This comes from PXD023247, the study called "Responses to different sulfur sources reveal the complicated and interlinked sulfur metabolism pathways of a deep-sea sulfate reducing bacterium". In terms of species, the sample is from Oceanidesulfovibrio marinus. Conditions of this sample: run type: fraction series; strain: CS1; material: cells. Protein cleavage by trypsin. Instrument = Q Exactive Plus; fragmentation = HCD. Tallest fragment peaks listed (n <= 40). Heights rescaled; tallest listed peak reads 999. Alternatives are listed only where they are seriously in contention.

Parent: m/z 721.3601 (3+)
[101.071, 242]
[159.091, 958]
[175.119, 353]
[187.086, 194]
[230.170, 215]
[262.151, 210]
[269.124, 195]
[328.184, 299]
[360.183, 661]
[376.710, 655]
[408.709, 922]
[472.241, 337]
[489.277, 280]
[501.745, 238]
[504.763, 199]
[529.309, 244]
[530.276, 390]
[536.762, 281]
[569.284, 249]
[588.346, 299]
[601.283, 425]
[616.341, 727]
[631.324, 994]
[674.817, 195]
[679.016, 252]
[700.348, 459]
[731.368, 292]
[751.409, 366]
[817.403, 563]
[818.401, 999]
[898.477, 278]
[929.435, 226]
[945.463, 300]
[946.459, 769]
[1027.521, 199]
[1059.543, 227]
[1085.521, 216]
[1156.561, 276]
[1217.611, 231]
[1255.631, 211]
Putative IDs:
1. (tmt)-QGDTWQGTLQSDSGPLSR [0.99]
PTMs: a TMT 6/10/11-plex tag on the N-terminus
Elemental formula: C88[13C]4H145N26[15N]O33
Theoretical neutral mass: 2161.0603 Da
Backbone bonds with an ion: 12 of 17
Observed mass: 2161.058 Da
Order not shown by the fragments: Q1-D3, G7-T8, G14-L16
Peaks accounted for: 101.071: immonium Q; 159.091: immonium W; 175.119: y1; 230.170: tag ion; 262.151: y2; 529.309: y5; 530.276: b3; 616.341: y6; 631.324: b4; 731.368: y7; 817.403: b5; 818.401: y8; 929.435: y9-NH3; 945.463: b6; 946.459: y9; 1059.543: y10; 1085.521: b8-H2O; 1217.611: y12